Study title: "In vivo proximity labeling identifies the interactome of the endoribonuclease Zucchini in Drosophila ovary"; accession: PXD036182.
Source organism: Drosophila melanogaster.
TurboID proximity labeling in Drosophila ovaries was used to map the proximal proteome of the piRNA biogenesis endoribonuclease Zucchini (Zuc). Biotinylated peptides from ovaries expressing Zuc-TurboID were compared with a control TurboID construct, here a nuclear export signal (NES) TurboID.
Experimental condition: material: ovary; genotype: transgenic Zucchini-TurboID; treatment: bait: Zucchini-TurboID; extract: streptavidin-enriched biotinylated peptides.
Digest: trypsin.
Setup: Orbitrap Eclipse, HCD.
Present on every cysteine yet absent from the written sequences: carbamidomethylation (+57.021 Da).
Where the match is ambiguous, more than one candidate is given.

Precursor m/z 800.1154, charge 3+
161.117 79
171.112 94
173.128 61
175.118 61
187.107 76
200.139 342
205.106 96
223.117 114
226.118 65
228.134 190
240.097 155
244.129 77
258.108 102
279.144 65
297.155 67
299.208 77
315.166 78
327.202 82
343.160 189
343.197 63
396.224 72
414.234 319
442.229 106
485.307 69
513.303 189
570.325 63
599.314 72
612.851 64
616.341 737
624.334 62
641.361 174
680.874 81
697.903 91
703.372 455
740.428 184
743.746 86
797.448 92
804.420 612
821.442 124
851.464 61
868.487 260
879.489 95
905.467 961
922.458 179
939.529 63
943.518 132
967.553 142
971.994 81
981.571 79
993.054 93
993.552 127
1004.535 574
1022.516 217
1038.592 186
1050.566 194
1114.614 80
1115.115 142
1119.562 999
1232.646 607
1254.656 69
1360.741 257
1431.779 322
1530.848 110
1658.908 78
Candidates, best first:
* VAKDVQVQVAKIDVTTSPSLSGR - 0.99
Formula: C103H180N30O35
Precursor mass error: +0.7 ppm
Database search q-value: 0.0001
Source protein: Thioredoxin-related transmembrane protein 1 (Dmel\CG5554, A0A0B4LHC9)
Residues: 79-101
Organism: Drosophila melanogaster
Observed mass: 2397.324 Da
Order not fixed by the main ion series: V1-A2, P18-G22
Explained peaks: [(1119.562, "y11"), (905.467, "y9"), (616.341, "y6"), (804.420, "y8"), (1232.646, "y12"), (1004.535, "y10"), (703.372, "y7"), (200.139, "internal-AK"), (1431.779, "y14"), (414.234, "b4"), (868.487, "b8"), (1360.741, "y13"), (1050.566, "y20²⁺"), (228.134, "internal-VQ"), (343.160, "internal-DVQ"), (513.303, "b5"), (1038.592, "b10"), (740.428, "b7"), (641.361, "b6"), (967.553, "b9"), (1115.115, "y21²⁺+i"), (943.518, "y18²⁺"), (993.552, "y19²⁺+i"), (821.442, "y16-NH3²⁺"), (1530.848, "y15"), (442.229, "internal-DVQV"), (879.489, "y17²⁺"), (171.112, "b2"), (993.054, "y19²⁺"), (697.903, "b13²⁺"), (327.202, "internal-VQV"), (680.874, "y13²⁺"), (1114.614, "y21²⁺"), (315.166, "internal-AKD"), (1658.908, "y16"), (244.129, "internal-KD"), (299.208, "b3"), (599.314, "y6-NH3"), (396.224, "b4-H2O"), (485.307, "a5"), (343.197, "internal-KDV"), (624.334, "b6-NH3"), (175.118, "y1"), (851.464, "b8-NH3")]